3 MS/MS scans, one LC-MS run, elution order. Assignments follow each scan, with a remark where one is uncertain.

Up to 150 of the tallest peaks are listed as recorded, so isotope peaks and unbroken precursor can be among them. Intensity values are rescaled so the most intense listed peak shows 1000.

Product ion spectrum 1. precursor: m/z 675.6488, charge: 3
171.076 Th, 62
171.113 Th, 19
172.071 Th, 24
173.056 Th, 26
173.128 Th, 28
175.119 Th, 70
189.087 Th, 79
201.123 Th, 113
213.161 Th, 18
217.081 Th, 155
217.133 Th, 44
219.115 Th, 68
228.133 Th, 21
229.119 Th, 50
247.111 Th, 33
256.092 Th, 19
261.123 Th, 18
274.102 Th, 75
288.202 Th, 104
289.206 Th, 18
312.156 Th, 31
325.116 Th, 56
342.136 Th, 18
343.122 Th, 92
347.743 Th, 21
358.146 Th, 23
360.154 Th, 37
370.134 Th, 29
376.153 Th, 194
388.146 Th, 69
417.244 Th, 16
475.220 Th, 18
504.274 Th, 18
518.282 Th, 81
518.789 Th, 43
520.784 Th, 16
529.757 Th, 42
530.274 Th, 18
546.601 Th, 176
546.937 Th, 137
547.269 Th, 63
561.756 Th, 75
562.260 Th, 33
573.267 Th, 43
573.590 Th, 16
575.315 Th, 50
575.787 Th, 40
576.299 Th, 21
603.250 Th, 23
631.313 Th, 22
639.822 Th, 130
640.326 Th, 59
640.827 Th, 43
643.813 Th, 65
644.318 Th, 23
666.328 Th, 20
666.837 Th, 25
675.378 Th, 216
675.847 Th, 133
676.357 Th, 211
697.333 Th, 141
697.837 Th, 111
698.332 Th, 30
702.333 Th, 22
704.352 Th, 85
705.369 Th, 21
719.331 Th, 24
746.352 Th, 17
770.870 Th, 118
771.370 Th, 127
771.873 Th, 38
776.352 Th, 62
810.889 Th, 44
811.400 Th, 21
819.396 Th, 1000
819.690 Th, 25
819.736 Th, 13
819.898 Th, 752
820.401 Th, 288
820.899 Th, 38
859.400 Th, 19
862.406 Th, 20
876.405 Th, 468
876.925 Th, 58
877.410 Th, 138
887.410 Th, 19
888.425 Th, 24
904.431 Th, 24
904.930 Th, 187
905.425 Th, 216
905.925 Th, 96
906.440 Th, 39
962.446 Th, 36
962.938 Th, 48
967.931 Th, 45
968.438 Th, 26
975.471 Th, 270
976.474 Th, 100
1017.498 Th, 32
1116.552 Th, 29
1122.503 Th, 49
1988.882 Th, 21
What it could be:
- TDGNPFDQDIYGREELR, probability 0.99
Error: +0.5 ppm
Share of listed intensity explained: 53%
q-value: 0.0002
Observed mass: 2023.925 Da
Explained peaks:
y13++	819.396
y13++ isotope	819.898
y13++ 2nd isotope	820.401
y15++ isotope	905.425
y15++	904.930
b2	217.081
y11++	697.333
y10++	639.822
y12++ isotope	771.370
y12++	770.870
internal-DI-CO	201.123
y11++ isotope	697.837
y2	288.202
y15++ 2nd isotope	905.925
y8++	518.282
a2	189.087
b3	274.102
y1	175.119
b4	388.146
y10++ isotope	640.326
internal-DI	229.119
y13-NH3++	810.889
y10++ 2nd isotope	640.827
y9++	575.787
y12++ 2nd isotope	771.873
y13++ 3rd isotope	820.899
internal-PFD	360.154
y16++	962.446
b4-H2O	370.134
internal-DG	173.056
internal-GN	172.071
y10-NH3++	631.313
b3-H2O	256.092
y2 isotope	289.206
y3	417.244

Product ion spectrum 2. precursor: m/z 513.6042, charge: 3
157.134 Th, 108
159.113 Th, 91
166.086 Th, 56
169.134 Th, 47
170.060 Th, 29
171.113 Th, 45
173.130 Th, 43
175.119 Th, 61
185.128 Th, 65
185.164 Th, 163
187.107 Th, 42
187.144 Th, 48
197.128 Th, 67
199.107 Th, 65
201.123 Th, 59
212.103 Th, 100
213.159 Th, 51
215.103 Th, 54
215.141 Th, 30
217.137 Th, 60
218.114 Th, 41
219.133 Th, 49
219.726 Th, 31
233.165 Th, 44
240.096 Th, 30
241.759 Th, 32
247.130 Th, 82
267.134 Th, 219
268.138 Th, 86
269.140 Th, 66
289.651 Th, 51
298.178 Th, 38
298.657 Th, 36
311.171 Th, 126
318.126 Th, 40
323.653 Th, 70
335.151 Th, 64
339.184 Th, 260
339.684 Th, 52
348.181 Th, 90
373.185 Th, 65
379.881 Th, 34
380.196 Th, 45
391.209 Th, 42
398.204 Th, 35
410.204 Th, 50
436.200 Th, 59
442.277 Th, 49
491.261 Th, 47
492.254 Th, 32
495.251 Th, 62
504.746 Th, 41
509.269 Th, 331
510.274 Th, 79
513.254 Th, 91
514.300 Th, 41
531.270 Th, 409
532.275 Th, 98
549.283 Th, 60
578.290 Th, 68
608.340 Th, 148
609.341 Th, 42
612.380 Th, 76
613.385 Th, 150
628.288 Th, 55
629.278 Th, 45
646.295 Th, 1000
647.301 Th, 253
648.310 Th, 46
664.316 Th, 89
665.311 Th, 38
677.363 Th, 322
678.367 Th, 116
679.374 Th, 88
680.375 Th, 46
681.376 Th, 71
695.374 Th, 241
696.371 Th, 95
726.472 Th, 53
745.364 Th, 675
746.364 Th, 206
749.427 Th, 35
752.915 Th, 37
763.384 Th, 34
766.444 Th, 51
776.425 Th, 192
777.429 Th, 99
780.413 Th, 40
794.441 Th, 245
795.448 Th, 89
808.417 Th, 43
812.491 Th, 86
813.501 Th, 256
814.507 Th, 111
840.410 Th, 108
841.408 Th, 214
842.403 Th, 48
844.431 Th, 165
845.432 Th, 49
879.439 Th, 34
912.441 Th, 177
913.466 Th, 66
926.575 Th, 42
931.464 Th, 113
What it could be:
- VPTPNVSVVD[-18.0106]LTC[+57.0215]R, probability 0.70
- VPTPNVSVVDLT[-18.0106]C[+57.0215]R, probability 0.15
Observed mass: 1537.791 Da
Explained peaks (best match):
y5	646.295
y6	745.364
y4-H2O	531.270
b5	509.269
b7-H2O	677.363
y5 isotope	647.301
b8	794.441
b7	695.374
y6 isotope	746.364
b8-H2O	776.425
y7	844.431
b6	608.340
internal-PNV	311.171
b7-H2O isotope	678.367
y8	931.464
internal-PN	212.103
b8-H2O isotope	777.429
y4-H2O isotope	532.275
internal-VS-CO	159.113
b8 isotope	795.448
b7-H2O 2nd isotope	679.374
b5 isotope	510.274
y5++	323.653
b2	197.128
y8-H2O	913.466
internal-PT	199.107
y6++	373.185
y2	335.151
y1	175.119
y4	549.283
y3	436.200
y5-H2O	628.288
a8	766.444
internal-PTPN	410.204
y7 isotope	845.432
internal-LT-CO	187.144
b5-H2O	491.261
a2	169.134
b7-H2O 3rd isotope	680.375
y5 2nd isotope	648.310
y5-NH3	629.278
internal-PT-CO	171.113
internal-VS	187.107
b6 isotope	609.341
y2-NH3	318.126
b3	298.178
internal-PNVS	398.204
b5-NH3	492.254
internal-LT	215.141

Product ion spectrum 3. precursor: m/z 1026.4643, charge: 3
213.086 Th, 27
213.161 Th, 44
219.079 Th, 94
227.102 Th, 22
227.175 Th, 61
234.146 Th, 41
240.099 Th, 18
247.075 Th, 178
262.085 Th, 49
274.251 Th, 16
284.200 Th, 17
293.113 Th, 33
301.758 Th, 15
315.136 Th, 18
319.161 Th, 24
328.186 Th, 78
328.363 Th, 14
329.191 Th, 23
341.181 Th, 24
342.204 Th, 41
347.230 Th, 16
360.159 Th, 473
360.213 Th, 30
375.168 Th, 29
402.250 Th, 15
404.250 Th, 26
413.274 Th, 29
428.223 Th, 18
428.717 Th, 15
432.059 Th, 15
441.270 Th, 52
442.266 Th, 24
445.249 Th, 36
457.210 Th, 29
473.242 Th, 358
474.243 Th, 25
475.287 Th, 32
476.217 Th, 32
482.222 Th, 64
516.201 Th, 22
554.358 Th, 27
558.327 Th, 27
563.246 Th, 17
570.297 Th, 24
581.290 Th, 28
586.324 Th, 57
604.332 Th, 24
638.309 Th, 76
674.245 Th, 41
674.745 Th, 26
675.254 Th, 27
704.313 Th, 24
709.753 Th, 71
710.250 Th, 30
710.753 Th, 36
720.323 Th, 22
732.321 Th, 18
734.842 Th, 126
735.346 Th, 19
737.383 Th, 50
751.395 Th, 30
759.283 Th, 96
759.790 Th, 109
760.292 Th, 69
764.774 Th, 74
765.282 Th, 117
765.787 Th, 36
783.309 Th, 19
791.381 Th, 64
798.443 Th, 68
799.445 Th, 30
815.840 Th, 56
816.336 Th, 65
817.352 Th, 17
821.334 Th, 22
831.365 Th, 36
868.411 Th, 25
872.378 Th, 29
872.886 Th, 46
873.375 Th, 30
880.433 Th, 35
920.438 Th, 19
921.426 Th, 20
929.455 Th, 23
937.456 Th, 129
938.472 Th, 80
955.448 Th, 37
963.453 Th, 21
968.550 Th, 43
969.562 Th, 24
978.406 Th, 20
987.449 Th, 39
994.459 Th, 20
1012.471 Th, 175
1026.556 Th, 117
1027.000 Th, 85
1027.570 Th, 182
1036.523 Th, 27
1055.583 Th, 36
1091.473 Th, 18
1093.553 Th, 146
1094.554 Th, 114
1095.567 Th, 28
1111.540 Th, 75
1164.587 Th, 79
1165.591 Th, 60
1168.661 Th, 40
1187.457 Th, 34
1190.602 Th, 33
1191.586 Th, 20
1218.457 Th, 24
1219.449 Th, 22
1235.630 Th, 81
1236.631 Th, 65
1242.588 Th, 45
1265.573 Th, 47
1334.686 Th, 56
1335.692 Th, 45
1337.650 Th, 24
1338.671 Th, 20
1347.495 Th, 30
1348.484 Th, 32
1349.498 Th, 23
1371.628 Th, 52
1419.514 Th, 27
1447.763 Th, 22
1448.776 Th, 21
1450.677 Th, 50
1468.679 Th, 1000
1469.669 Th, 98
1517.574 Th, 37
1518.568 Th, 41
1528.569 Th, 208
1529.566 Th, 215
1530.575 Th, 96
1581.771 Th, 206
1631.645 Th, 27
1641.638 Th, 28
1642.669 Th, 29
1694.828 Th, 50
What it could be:
- IVDILYATDEGFVIPDEGGPQEEQEEY + a sodium ion in place of a proton (+21.982 Da) (site open), probability 0.40
Observed mass: 3076.371 Da
Explained peaks:
y13 isotope	1529.566
y13	1528.569
y13 2nd isotope	1530.575
b3	328.186
b4	441.270
b2	213.161
y10	1187.457
b11	1190.602
y2-H2O	293.113
a4	413.274
y14	1641.638
b5	554.358
b12	1337.650
b3 isotope	329.191

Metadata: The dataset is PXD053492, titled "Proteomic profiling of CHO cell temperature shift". The sample material stems from Cricetulus griseus. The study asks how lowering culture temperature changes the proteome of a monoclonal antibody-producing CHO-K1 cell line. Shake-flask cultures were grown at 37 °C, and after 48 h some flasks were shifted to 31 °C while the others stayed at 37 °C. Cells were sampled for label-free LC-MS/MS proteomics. Conditions of this sample: strain: CHO-K1 (monoclonal antibody producing); material: cells; medium: SFM-II; treatment: 37 °C (no shift). Protein cleavage by trypsin. Mass spectrometer Orbitrap Eclipse, fragmentation HCD.